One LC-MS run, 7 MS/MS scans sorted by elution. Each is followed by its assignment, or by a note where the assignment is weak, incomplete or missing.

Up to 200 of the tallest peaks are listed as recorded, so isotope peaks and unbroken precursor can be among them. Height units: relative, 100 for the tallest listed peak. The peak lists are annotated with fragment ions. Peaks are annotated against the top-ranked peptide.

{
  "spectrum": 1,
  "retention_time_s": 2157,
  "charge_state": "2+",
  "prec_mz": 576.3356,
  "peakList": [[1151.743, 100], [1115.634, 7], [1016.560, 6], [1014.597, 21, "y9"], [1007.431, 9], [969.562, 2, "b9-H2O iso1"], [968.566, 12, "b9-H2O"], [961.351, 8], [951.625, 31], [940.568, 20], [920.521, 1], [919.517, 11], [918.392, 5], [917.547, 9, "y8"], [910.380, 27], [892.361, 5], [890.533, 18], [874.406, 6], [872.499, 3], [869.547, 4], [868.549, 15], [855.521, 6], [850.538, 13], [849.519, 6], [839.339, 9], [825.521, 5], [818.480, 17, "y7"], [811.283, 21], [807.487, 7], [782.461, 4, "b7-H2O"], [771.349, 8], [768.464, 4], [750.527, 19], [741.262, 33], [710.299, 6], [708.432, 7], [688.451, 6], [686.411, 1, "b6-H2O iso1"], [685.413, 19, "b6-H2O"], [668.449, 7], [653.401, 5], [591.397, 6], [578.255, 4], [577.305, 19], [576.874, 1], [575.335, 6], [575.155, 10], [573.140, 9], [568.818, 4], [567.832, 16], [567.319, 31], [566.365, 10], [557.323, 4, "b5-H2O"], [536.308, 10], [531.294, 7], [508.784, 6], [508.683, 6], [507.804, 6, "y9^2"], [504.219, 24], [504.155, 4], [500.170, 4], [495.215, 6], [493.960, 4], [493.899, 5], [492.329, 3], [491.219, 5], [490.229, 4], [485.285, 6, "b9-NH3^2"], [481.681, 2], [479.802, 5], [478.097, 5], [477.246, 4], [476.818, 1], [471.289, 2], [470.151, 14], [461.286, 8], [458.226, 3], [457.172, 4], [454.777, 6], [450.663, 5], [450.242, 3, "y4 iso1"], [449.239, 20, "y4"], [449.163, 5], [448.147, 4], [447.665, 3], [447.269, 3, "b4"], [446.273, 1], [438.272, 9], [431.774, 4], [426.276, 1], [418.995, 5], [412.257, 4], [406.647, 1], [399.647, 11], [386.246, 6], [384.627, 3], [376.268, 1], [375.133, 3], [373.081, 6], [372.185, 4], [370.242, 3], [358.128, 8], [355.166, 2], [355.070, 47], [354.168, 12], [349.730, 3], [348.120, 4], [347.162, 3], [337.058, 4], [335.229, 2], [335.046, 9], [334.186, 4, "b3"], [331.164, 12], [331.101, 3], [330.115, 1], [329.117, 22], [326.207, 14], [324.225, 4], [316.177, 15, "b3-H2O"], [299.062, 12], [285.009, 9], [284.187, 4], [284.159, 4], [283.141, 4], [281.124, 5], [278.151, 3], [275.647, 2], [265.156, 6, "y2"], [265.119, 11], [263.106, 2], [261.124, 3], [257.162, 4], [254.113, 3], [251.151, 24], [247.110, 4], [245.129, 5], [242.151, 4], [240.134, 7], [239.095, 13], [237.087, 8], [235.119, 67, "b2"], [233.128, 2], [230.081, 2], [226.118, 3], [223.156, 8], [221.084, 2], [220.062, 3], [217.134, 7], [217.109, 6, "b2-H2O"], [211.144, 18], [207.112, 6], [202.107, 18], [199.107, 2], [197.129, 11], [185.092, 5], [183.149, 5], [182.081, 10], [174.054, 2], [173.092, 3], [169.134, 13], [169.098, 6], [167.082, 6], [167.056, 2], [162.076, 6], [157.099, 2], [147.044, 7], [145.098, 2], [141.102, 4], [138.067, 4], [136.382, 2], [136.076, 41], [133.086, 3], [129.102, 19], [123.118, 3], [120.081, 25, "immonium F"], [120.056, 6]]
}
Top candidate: HPVLQKPSVF
Posterior probability: 0.85
Competing matches: none in contention

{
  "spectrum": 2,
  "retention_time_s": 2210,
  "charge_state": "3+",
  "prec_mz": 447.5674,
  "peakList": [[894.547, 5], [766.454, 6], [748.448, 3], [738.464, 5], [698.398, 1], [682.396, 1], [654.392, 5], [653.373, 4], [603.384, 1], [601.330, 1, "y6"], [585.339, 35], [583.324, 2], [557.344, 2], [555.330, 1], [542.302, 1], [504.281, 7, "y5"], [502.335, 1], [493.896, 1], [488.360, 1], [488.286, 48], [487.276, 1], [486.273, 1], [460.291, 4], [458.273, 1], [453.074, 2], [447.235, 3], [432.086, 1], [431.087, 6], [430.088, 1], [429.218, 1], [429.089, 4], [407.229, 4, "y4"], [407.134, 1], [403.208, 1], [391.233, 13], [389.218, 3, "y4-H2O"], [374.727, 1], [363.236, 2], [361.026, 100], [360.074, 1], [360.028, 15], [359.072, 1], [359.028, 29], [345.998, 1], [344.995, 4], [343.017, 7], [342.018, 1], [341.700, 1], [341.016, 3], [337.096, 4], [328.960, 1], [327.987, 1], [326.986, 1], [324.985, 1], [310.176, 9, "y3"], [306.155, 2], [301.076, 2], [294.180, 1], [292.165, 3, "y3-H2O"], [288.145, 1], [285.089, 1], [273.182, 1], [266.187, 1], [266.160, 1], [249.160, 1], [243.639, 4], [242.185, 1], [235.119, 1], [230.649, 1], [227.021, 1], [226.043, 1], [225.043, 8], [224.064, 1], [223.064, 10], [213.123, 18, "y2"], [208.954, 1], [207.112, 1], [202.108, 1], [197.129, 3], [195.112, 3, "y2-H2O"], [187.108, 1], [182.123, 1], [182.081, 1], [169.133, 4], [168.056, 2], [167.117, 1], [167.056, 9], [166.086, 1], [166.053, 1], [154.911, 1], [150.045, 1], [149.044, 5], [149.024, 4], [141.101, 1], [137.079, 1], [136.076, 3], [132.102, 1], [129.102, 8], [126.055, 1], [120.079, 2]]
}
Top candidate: RPM[Oxidation]QGGPPPPPPP
Posterior probability: 0.90
Competing matches: none in contention

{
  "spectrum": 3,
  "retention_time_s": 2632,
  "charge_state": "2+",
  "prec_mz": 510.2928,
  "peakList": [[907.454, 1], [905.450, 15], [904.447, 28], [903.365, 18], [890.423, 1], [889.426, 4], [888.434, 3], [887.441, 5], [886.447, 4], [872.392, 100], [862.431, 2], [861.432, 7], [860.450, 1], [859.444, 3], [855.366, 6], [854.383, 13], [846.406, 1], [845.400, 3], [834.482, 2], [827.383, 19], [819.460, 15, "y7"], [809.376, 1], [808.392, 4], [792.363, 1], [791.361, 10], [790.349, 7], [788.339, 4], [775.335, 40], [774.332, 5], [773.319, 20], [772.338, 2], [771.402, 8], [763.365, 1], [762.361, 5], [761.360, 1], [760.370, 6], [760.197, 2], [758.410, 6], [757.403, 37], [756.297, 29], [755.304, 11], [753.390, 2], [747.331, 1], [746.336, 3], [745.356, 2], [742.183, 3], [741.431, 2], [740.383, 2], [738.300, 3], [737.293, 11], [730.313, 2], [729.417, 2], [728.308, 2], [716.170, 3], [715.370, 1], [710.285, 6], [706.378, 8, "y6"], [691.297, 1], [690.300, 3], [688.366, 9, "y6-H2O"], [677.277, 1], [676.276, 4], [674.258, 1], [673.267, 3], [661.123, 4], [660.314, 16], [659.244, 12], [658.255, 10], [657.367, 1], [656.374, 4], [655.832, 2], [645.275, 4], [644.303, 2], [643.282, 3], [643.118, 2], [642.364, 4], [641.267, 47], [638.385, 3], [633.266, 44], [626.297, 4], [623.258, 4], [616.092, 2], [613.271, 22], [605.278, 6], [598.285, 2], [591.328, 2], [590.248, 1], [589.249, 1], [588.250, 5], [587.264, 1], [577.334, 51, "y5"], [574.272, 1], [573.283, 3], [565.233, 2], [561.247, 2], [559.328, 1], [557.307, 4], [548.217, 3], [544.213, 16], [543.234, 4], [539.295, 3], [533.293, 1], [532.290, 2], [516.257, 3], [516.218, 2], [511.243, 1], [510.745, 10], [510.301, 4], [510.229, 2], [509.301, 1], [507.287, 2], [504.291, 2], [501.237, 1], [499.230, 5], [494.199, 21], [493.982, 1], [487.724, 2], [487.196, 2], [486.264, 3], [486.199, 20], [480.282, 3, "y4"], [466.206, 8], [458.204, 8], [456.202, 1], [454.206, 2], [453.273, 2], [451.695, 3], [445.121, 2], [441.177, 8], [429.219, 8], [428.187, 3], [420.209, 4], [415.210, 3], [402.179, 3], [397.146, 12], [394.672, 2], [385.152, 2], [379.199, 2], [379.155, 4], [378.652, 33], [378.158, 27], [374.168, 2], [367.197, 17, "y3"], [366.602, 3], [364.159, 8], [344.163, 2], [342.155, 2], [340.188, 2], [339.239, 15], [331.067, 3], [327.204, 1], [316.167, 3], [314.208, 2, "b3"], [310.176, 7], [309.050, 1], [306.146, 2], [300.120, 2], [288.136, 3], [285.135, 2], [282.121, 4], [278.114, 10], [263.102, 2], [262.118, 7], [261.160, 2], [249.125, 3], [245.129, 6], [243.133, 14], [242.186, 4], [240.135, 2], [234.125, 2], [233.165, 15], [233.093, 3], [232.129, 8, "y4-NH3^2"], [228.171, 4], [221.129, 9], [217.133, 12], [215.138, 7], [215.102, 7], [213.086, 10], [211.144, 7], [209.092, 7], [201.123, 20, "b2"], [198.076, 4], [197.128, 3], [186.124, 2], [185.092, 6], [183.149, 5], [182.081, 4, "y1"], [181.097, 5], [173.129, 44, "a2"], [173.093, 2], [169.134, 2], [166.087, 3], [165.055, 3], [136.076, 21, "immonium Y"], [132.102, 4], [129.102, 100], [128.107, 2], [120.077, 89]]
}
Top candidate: TVIEPLKGY
Posterior probability: 0.85
Competing matches: none in contention
Likely also present: FPDSGHFNV, charge 2, m/z 510.23; its peaks: 245.129 b2, 379.199 y3, 516.257 y4, 641.267 b6, 660.314 y6, 775.335 y7, 788.339 b7, 872.392 y8

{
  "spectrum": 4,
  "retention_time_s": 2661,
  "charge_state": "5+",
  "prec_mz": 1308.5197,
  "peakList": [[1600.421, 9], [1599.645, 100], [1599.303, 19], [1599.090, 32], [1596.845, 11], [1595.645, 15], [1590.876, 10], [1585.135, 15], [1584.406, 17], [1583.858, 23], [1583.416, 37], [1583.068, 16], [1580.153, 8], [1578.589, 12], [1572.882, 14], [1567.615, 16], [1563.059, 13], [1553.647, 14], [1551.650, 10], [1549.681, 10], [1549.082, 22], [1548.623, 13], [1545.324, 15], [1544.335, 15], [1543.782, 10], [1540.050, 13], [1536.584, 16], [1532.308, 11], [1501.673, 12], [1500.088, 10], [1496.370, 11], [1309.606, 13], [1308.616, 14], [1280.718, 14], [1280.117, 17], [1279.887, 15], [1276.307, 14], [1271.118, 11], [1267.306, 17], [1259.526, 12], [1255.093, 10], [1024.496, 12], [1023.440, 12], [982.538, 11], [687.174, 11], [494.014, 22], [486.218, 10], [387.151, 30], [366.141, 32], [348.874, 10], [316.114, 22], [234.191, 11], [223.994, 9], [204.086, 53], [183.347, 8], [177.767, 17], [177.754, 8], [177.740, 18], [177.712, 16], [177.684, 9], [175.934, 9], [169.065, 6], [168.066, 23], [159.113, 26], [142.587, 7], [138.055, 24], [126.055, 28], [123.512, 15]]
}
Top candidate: unidentified

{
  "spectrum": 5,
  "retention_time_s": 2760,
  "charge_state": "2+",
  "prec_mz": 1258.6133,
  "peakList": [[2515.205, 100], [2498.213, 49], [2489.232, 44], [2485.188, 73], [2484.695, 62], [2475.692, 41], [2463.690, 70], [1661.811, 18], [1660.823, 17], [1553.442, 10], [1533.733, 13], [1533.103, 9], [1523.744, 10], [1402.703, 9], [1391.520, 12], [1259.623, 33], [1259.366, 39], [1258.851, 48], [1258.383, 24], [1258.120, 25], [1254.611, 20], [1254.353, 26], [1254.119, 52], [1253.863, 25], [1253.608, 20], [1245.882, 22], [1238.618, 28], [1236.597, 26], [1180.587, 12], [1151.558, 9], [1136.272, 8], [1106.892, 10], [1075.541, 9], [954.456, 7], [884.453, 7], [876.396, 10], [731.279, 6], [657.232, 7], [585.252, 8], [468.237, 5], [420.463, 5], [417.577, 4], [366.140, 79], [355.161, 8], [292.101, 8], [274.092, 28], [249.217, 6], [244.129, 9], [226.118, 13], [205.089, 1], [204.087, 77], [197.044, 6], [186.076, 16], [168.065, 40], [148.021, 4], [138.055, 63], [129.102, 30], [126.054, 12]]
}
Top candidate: no reliable match

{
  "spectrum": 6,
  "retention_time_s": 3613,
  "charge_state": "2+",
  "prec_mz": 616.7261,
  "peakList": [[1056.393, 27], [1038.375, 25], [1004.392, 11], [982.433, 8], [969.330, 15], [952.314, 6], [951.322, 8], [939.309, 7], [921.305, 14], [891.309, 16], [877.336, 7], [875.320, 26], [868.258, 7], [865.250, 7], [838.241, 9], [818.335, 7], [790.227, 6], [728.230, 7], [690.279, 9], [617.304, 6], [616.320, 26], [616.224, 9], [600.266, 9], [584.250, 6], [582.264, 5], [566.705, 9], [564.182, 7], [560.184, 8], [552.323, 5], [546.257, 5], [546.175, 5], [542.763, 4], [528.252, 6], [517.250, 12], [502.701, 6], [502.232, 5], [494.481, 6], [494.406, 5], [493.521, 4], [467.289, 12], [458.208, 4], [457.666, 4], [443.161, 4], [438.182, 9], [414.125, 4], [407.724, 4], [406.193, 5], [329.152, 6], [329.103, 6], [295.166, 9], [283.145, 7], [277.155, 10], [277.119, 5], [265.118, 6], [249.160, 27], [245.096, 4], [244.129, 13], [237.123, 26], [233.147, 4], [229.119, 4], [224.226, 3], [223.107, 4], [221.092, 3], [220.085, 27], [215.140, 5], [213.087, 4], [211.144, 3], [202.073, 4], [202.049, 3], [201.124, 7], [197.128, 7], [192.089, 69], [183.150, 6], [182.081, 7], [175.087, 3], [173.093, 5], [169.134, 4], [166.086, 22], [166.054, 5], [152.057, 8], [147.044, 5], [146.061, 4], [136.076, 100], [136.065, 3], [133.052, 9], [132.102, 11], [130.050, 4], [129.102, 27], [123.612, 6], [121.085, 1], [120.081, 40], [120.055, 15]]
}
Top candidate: not identified

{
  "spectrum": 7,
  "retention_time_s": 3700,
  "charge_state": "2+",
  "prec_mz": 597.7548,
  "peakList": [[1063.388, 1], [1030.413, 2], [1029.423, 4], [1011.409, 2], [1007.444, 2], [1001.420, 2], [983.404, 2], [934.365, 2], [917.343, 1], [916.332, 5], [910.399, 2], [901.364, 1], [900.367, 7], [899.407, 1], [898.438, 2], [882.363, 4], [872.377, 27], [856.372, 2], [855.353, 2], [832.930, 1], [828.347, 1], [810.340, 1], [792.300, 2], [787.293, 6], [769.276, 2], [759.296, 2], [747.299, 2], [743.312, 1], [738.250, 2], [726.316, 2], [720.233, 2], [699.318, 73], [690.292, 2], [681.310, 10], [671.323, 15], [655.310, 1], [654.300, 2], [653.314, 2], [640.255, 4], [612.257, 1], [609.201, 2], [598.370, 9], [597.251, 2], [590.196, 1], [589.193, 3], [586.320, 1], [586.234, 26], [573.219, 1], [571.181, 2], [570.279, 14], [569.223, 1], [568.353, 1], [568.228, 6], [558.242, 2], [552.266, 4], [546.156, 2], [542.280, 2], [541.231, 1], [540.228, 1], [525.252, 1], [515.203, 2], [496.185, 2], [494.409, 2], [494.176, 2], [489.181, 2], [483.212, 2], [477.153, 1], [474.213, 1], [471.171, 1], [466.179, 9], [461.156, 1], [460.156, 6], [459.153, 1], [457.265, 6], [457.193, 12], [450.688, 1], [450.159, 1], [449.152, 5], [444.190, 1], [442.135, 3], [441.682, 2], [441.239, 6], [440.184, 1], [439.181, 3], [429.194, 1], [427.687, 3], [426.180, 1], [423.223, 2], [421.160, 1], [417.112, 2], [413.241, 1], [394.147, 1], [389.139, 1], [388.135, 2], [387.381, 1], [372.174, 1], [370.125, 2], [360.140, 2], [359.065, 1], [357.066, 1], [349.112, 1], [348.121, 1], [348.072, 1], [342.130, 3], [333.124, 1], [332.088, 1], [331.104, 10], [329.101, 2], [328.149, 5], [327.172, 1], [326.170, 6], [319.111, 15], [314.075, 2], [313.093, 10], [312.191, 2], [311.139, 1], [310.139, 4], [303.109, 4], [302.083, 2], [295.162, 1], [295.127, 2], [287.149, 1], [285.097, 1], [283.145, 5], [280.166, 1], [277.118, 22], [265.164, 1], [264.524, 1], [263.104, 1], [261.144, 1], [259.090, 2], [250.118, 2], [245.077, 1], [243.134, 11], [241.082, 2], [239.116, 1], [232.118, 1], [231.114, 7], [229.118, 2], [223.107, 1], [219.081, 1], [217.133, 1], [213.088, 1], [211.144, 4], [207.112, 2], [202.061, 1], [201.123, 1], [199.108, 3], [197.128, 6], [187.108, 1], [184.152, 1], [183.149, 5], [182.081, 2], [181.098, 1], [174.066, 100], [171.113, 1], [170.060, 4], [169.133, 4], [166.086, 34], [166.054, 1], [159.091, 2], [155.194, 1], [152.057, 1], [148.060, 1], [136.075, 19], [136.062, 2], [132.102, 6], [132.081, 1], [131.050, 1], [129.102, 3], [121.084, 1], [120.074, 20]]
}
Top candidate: none found

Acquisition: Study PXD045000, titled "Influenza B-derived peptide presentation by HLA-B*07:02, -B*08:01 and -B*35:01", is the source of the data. Derived from Homo sapiens. Sample details: strain: C1R.B*35:01; material: B-lymphoblastoid cells; genotype: transfected with HLA-B*35:01; treatment: uninfected; extract: HLA class I peptides immunopurified with W6/32 antibody; fraction: pool 8. No protease was used to prepare these peptides. Tandem mass spectra were obtained on Q Exactive.